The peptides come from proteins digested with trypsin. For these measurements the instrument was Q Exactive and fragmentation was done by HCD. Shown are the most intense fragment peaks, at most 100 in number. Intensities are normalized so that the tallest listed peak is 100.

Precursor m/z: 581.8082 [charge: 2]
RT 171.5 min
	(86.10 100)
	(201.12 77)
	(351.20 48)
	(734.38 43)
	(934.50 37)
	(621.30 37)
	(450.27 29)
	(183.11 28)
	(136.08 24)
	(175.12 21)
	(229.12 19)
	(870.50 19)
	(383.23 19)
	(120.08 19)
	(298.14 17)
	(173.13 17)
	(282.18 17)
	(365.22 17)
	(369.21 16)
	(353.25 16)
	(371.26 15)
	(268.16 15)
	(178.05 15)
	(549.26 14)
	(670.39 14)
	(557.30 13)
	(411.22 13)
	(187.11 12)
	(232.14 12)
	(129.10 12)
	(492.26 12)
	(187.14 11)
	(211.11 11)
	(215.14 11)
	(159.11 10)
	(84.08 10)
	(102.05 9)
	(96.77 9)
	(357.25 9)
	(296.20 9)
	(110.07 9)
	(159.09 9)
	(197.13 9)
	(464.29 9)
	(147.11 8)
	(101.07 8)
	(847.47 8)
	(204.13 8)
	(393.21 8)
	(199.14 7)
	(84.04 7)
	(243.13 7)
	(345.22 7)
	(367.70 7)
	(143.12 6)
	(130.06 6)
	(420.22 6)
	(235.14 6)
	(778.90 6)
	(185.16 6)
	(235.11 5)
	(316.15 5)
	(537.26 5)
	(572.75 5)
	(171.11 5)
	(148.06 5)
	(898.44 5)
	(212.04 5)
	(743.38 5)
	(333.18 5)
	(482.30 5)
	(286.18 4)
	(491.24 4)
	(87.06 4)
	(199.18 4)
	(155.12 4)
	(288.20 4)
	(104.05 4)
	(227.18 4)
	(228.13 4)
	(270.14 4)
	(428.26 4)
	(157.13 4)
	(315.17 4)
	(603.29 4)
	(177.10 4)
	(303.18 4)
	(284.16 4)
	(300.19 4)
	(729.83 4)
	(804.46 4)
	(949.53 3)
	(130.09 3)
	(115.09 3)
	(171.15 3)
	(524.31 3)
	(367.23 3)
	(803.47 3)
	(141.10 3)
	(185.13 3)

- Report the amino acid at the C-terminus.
  Arginine, R.

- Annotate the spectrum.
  {"y1": 175.12, "y2": 232.14, "y3": 345.22, "y4": 492.26, "y5": 621.30, "y6": 734.38, "y6 2+": 367.70, "y7": 847.47, "y8": 934.50, "b2": 229.12, "b3": 316.15, "y4-CH4SO": 428.26, "y5-CH4SO": 557.30, "y5-H2O": 603.29, "y6-CH4SO": 670.39, "y8-CH4SO": 870.50, "b2-H2O": 211.11, "b3-H2O": 298.14, "b4-H2O": 411.22, "b5-H2O": 524.31, "a1": 102.05, "a2": 201.12, "int. VSL-H2O": 282.18, "int. VSL": 300.19, "immonium E-H2O": 84.04, "immonium L/I": 86.10, "immonium M": 104.05}

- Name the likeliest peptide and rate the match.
  EVSLLEM(+15.99)IGR - 0.99

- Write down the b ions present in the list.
  b2 and b3.

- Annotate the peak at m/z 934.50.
  Identity of m/z 934.50: y8 - the last 8 residues (SLLEMIGR), charge 1+.